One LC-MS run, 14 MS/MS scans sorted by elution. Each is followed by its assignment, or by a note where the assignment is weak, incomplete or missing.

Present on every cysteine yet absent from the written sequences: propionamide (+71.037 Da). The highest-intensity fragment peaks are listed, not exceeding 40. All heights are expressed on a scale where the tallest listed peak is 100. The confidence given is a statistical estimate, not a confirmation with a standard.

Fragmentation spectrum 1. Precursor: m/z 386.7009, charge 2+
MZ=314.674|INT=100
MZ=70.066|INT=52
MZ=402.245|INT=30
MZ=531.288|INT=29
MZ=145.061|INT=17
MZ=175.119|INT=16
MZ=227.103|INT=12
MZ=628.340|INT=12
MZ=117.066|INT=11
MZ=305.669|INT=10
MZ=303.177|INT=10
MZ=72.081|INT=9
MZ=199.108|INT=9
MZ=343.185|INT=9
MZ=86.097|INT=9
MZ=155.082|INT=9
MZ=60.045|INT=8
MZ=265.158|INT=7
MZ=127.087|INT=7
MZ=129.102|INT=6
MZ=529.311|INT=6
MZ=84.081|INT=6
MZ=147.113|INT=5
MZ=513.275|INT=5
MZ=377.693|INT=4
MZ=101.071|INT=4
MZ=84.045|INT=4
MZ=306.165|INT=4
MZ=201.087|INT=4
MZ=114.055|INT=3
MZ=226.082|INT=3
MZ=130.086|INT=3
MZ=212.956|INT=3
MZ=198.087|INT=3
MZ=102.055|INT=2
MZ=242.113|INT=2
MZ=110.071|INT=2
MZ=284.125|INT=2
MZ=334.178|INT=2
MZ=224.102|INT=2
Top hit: SGPEVQR (near certain)
Formula: C31H53N11O12; Precursor error: -0.3 ppm; Measured neutral mass: 771.387 Da
Identified fragments:
60.045 a(1)+
70.066 P immonium
72.081 V immonium
84.045 E-H2O immonium
101.071 Q immonium
102.055 E immonium
117.066 a(2)+
127.087 int. GP-CO
145.061 b(2)+
155.082 int. GP
175.119 y(1)+
199.108 int. PE-CO
224.102 b(3)-H2O+
227.103 int. PE
242.113 b(3)+
284.125 int. GPE
303.177 y(2)+
305.669 y(5)-H2O++
314.674 y(5)++
334.178 y(6)-H2O++
343.185 y(6)++
377.693 parent-H2O++
402.245 y(3)+
513.275 y(4)-H2O+
531.288 y(4)+
628.340 y(5)+

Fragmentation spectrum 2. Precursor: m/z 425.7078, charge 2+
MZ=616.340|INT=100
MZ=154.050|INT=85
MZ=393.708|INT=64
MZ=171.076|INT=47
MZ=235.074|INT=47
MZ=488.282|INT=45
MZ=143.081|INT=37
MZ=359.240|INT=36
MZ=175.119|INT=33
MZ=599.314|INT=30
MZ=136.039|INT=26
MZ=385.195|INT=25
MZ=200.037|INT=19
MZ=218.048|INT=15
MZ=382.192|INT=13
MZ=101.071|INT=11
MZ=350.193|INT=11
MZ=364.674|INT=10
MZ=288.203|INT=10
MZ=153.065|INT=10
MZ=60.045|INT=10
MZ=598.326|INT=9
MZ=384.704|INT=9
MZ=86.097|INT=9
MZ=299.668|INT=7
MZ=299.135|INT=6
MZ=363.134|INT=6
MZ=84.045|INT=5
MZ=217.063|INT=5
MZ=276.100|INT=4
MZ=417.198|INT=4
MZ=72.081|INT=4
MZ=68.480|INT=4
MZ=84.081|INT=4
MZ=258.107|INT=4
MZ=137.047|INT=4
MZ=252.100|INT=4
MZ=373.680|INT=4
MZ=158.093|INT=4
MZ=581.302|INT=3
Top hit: SM(ox)QEALR (near certain)
Formula: C33H59N11O13S; Precursor error: -0.5 ppm; Measured neutral mass: 849.401 Da
Identified fragments:
60.045 a(1)+
84.045 E-H2O immonium
86.097 L/I immonium
101.071 Q immonium
158.093 y(1)-NH3+
171.076 b(2)-CH4SO+
175.119 y(1)+
217.063 b(2)-H2O+
235.074 b(2)+
258.107 int. QE
276.100 int. M(ox)Q
288.203 y(2)+
299.135 b(3)-CH4SO+
299.668 y(5)-H2O++
350.193 y(6)-CH4SO++
359.240 y(3)+
363.134 b(3)+
373.680 y(6)-NH3++
382.192 y(6)++
393.708 parent-CH4SO++
417.198 parent-NH3++
488.282 y(4)+
598.326 y(5)-H2O+
599.314 y(5)-NH3+
616.340 y(5)+

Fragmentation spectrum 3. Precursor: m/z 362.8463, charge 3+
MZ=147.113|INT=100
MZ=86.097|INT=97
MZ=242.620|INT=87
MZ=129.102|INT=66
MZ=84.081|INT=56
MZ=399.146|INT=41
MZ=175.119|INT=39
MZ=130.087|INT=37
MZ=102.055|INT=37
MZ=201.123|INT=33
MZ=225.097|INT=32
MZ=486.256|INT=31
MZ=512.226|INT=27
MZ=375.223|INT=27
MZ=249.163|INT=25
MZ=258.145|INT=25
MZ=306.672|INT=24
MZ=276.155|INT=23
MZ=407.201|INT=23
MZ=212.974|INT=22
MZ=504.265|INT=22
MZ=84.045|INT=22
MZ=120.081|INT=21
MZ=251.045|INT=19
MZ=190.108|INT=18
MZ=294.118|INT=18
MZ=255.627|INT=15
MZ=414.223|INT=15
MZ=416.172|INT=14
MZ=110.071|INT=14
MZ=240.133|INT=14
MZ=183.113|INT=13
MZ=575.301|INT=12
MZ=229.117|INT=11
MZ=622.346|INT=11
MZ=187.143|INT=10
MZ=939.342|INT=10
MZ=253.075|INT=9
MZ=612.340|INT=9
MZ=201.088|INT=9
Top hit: SHCIAEVEK (near certain)
Formula: C45H75N13O16S; Precursor error: -0.4 ppm; Measured neutral mass: 1085.517 Da
Identified fragments:
84.045 E-H2O immonium
84.081 K-NH3 immonium
86.097 L/I immonium
102.055 E immonium
110.071 H immonium
129.102 y(1)-H2O+
130.087 y(1)-NH3+
147.113 y(1)+
201.088 int. AE
201.123 int. EV-CO
225.097 b(2)+
229.117 int. EV
258.145 y(2)-H2O+
276.155 y(2)+
375.223 y(3)+
399.146 b(3)+
486.256 y(4)-H2O+
504.265 y(4)+
512.226 b(4)+
575.301 y(5)+

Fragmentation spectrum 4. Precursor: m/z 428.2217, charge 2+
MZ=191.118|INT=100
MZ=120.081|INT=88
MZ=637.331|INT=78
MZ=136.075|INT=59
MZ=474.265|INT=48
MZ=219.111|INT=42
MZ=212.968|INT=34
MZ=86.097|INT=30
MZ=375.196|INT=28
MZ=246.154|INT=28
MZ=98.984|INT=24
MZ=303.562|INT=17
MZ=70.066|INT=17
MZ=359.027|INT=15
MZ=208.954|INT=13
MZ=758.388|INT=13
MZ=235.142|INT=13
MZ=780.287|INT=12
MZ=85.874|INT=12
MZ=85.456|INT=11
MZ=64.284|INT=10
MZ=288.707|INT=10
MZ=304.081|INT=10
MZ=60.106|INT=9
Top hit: AFYVEAR (near certain)
Formula: C40H58N10O11; Precursor error: +0.2 ppm; Measured neutral mass: 854.429 Da
Identified fragments:
120.081 F immonium
136.075 Y immonium
191.118 a(2)+
219.111 b(2)+
246.154 y(2)+
375.196 y(3)+
474.265 y(4)+
637.331 y(5)+

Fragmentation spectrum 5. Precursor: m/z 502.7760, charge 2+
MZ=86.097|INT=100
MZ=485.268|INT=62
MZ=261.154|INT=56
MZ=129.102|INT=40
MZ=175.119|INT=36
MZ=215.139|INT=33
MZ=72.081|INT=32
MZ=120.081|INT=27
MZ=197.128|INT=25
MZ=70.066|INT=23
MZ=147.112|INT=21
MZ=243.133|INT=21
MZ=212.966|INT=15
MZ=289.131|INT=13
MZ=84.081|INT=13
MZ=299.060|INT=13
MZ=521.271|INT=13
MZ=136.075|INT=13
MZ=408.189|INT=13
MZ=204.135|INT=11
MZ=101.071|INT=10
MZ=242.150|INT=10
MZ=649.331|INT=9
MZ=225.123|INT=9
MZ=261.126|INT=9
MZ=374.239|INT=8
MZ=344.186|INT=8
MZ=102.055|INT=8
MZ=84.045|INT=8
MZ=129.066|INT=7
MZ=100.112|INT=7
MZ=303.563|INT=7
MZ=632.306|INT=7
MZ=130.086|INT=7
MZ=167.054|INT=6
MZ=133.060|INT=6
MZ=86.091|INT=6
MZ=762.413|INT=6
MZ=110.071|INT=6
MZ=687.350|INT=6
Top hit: EILQIM(ox)NK (near certain)
Formula: C43H77N11O14S; Precursor error: +0.2 ppm; Measured neutral mass: 1003.537 Da
Identified fragments:
84.045 E-H2O immonium
84.081 K-NH3 immonium
86.097 L/I immonium
101.071 Q immonium
102.055 a(1)+
129.102 y(1)-H2O+
130.086 y(1)-NH3+
147.112 y(1)+
215.139 a(2)+
225.123 b(2)-H2O+
242.150 int. LQ
243.133 b(2)+
261.126 int. IM(ox)
261.154 y(2)+
408.189 y(3)+
521.271 y(4)+
632.306 y(5)-NH3+
649.331 y(5)+
762.413 y(6)+

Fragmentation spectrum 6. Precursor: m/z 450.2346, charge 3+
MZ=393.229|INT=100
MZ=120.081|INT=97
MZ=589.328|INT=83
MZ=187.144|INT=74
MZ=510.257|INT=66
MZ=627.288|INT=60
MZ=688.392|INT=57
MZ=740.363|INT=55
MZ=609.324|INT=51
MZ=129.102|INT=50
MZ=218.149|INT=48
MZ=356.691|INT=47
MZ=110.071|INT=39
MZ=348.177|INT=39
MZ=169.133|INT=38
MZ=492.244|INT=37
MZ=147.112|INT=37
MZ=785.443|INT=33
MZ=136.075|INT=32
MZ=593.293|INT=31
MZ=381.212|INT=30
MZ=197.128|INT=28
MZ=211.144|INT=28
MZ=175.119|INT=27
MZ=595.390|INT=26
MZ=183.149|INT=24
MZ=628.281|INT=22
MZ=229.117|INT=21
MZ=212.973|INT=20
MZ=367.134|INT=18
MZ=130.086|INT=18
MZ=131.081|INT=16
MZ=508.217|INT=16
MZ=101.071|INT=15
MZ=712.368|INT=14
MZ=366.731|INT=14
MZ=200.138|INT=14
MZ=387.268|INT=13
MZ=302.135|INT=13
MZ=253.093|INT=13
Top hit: FLHDNIVEYAK (near certain)
Formula: C63H93N15O18; Precursor error: -0.2 ppm; Measured neutral mass: 1347.682 Da
Identified fragments:
110.071 H immonium
120.081 F immonium
129.102 y(1)-H2O+
130.086 y(1)-NH3+
136.075 Y immonium
147.112 y(1)+
200.138 y(2)-H2O+
218.149 y(2)+
229.117 int. VE
253.093 int. HD
367.134 int. HDN
381.212 y(3)+
492.244 y(4)-H2O+
510.257 y(4)+
609.324 y(5)+
627.288 b(5)+

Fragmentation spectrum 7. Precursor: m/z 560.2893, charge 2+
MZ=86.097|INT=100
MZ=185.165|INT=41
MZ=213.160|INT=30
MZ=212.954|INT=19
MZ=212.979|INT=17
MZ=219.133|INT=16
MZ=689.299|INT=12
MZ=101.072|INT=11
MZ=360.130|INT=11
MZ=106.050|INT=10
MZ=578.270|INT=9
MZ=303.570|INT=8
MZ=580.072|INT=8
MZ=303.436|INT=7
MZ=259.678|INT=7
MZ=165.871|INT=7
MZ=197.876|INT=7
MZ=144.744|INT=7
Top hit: IVITDCGQLS (very likely)
Formula: C47H82N12O17S; Precursor error: -0.1 ppm; Measured neutral mass: 1118.564 Da
Identified fragments:
86.097 L/I immonium
101.072 Q immonium
106.050 y(1)+
185.165 a(2)+
213.160 b(2)+
219.133 y(2)+
578.270 y(5)+

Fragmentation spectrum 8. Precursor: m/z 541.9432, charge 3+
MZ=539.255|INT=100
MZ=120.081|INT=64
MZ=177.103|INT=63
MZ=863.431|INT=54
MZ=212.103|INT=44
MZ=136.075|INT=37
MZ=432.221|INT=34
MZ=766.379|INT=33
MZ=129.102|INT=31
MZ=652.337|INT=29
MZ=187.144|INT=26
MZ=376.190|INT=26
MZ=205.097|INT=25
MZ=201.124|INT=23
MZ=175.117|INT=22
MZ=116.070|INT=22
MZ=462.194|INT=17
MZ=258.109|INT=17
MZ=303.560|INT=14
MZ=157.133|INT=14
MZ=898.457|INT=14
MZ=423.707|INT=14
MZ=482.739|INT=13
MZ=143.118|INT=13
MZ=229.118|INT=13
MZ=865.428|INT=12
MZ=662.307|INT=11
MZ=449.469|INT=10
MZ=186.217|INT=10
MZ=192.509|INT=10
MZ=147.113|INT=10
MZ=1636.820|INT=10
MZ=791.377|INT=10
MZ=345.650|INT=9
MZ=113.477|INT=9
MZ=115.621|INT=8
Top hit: GFQEVVTPNIYNSR (near certain)
Formula: C72H110N20O23; Precursor error: +1.5 ppm; Measured neutral mass: 1622.808 Da
Identified fragments:
120.081 F immonium
136.075 Y immonium
175.117 y(1)+
177.103 a(2)+
201.124 int. VT
205.097 b(2)+
212.103 int. PN
229.118 int. EV
258.109 int. QE
376.190 y(3)+
423.707 y(7)-NH3++
432.221 y(7)++
462.194 b(4)+
482.739 y(8)++
539.255 y(4)+
652.337 y(5)+
766.379 y(6)+
863.431 y(7)+

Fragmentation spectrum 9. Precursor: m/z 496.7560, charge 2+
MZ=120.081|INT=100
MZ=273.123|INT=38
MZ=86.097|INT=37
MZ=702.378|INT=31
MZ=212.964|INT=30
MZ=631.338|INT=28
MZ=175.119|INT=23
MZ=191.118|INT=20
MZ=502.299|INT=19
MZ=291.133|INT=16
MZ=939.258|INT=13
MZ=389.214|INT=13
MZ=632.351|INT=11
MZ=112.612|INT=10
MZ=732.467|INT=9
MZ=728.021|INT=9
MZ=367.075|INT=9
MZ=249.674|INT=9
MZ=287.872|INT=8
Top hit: (ac)-TFAELVDR (near certain)
Formula: C44H69N11O15; Precursor error: -0.0 ppm; Measured neutral mass: 991.497 Da
Identified fragments:
86.097 L/I immonium
120.081 F immonium
175.119 y(1)+
273.123 b(2)-H2O+
291.133 b(2)+
389.214 y(3)+
502.299 y(4)+
631.338 y(5)+
702.378 y(6)+

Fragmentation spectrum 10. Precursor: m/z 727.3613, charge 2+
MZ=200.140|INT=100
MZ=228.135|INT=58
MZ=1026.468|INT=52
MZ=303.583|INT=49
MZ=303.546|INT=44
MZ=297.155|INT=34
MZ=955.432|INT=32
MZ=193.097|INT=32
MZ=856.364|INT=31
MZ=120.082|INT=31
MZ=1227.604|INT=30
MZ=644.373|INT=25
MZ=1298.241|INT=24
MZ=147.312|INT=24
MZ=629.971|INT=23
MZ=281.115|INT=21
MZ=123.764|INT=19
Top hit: NLSLAVSDCFWK (very likely)
Formula: C66H100N16O19S; Precursor error: +0.6 ppm; Measured neutral mass: 1452.708 Da
Identified fragments:
120.082 F immonium
200.140 a(2)+
228.135 b(2)+
297.155 b(3)-H2O+
856.364 y(6)+
955.432 y(7)+
1026.468 y(8)+

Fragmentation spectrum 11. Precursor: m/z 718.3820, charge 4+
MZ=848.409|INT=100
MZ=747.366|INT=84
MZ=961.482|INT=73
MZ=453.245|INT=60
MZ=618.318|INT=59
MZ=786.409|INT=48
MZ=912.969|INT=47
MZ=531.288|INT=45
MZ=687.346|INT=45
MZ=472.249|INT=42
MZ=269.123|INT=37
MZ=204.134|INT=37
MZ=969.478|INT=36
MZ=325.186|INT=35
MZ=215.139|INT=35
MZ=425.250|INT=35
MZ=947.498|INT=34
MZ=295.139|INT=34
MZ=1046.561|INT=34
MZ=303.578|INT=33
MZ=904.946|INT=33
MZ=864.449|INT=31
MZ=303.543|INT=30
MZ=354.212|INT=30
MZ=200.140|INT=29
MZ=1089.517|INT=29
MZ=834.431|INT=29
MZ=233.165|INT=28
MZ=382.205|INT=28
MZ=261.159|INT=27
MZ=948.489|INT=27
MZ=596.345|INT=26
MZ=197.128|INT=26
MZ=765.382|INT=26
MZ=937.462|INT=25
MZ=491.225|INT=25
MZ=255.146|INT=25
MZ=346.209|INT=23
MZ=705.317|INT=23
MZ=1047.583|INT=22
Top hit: LFPVQFSGAVPGGGIAPGASVLTESGQAAGK (very likely)
Formula: C129H204N34O40; Precursor error: +0.5 ppm; Measured neutral mass: 2869.499 Da
Identified fragments:
197.128 int. PV
204.134 y(2)+
215.139 int. LT
233.165 a(2)+
261.159 b(2)+
269.123 int. PGGG
325.186 int. PVQ
346.209 y(4)+
382.205 int. PGGGI
453.245 int. PGGGIA
472.249 y(10)-H2O++
531.288 y(6)+
618.318 y(7)+
747.366 y(8)+
848.409 y(9)+
864.449 y(20)++
912.969 y(21)++
947.498 b(9)+
961.482 y(10)+
1046.561 b(10)+

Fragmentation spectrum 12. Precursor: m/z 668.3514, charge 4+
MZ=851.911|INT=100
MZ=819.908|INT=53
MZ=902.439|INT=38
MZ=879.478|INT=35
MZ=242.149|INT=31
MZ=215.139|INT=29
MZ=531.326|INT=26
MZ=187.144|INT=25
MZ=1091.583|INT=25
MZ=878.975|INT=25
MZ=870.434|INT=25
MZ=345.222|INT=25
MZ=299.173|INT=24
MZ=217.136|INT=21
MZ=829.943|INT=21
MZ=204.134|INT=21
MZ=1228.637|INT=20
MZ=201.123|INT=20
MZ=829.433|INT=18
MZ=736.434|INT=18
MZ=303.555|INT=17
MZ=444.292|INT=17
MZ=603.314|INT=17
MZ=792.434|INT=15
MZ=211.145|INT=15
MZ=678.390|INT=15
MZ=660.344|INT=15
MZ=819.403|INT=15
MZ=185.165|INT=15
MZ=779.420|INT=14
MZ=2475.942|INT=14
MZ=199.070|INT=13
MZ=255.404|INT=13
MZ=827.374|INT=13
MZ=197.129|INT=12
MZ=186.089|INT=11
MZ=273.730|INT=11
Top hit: LQGLVAATITPM(ox)TEHGEINFSVIGR (very likely)
Formula: C117H192N32O37S; Precursor error: -3.1 ppm; Measured neutral mass: 2669.376 Da
Identified fragments:
186.089 int. QG
187.144 int. TI-CO
197.129 int. TI-H2O
215.139 int. TI
242.149 b(2)+
299.173 b(3)+
345.222 y(3)+
444.292 y(4)+
531.326 y(5)+
678.390 y(6)+
736.434 b(8)-H2O+
792.434 y(7)+
819.908 y(15)-CH4SO++
851.911 y(15)++
870.434 y(16)-CH4SO++
902.439 y(16)++
1091.583 y(10)+
1228.637 y(11)+

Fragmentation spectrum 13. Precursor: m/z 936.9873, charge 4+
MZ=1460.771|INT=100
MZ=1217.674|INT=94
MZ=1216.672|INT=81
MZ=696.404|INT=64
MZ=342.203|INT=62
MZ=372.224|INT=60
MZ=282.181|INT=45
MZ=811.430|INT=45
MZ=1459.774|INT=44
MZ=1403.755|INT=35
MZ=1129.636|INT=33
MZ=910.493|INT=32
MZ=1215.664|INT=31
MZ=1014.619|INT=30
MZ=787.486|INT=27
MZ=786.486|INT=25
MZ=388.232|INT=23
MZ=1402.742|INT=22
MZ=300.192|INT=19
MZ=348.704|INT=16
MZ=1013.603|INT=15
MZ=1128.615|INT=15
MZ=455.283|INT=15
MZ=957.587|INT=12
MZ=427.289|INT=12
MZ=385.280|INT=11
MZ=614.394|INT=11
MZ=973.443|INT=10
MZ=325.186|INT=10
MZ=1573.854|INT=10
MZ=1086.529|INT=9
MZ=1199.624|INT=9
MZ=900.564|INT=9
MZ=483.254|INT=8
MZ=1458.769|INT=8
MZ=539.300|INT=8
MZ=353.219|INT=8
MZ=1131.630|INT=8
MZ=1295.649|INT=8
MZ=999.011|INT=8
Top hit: VELLPALTDNYMYLLIDEDTKEAAIVDPVQPQK (toss-up)
Measured neutral mass: 3743.920 Da
Identified fragments:
282.181 int. LPA
325.186 int. PVQ
342.203 b(3)+
348.704 y(6)++
372.224 y(3)+
427.289 a(4)+
455.283 b(4)+
483.254 y(4)-NH3+
539.300 y(10)-NH3++
696.404 y(6)+
811.430 y(7)+
910.493 y(8)+
1458.769 b(26)-H2O++
Likely co-fragmented peptide: VSLLGWSDGGITALIAAAR/2 at m/z 936.02, with b(3)+ 300.192, y(4)+ 388.232, y(6)+ 614.394, y(8)+ 786.486, y(11)+ 1013.603, y(13)+ 1215.664

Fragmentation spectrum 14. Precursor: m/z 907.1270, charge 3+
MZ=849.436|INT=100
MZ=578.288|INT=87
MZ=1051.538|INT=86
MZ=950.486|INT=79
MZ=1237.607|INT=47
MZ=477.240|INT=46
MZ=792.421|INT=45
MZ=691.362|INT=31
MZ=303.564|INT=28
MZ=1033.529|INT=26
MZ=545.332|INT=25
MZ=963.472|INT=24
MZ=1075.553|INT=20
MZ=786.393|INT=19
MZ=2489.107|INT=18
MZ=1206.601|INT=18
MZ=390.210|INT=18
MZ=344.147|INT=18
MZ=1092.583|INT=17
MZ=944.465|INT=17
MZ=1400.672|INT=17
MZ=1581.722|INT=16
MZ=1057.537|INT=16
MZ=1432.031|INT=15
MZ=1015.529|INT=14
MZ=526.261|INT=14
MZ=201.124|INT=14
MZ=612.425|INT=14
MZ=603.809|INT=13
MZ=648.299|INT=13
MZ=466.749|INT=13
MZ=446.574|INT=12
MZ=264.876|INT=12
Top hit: FSLDDLLTGIMLYWTTGTITSSQR (near certain)
Formula: C122H191N29O39S; Precursor error: +0.6 ppm; Measured neutral mass: 2718.359 Da
Identified fragments:
201.124 int. SL
344.147 int. LDD
390.210 y(3)+
466.749 y(9)-H2O++
477.240 y(4)+
578.288 y(5)+
691.362 y(6)+
786.393 b(7)-H2O+
792.421 y(7)+
849.436 y(8)+
944.465 b(9)-H2O+
950.486 y(9)+
1033.529 y(10)-H2O+
1051.538 y(10)+
1057.537 b(10)-H2O+
1075.553 b(10)+
1206.601 b(11)+
1237.607 y(11)+
1400.672 y(12)+

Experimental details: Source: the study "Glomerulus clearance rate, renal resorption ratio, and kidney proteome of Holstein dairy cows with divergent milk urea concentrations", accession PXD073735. Derived from Bos taurus. Sample conditions: strain: German Holstein; material: kidney cortex and medulla; medium: total mixed ration, 15% crude protein. enzyme=trypsin. Recorded on Q Exactive HF.